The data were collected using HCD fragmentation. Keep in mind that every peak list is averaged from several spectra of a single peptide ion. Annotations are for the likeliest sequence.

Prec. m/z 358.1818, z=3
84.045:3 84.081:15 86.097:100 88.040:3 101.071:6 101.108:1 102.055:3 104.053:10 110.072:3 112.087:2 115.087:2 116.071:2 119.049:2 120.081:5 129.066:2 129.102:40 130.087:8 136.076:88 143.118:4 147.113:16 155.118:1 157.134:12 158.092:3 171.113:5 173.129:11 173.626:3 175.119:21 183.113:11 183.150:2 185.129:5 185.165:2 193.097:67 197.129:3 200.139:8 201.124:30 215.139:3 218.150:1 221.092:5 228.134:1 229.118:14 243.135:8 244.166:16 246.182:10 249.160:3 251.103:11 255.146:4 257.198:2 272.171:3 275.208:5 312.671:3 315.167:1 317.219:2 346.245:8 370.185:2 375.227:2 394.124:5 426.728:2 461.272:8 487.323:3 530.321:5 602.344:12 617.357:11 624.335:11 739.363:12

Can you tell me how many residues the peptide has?
Residues: 9.

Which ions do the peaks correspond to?
84.081 Imm-K-NH3; 86.097 Imm-L/I; 88.040 Imm-D; 101.108 Imm-K; 129.102 y(1)-H2O; 130.087 y(1)-NH3; 136.076 Imm-Y; 147.113 y(1); 173.626 y(3)^2; 193.097 a(2); 200.139 internal AK; 201.124 internal LD-CO; 221.092 b(2); 229.118 internal LD; 257.198 y(2)-H2O; 275.208 y(2); 312.671 y(5)^2; 315.167 internal DAK; 346.245 y(3); 370.185 y(6)^2; 394.124 internal DYD; 426.728 y(7)^2; 461.272 y(4); 624.335 y(5); 739.363 y(6)

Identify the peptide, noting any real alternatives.
GYLDYDAKK, 99%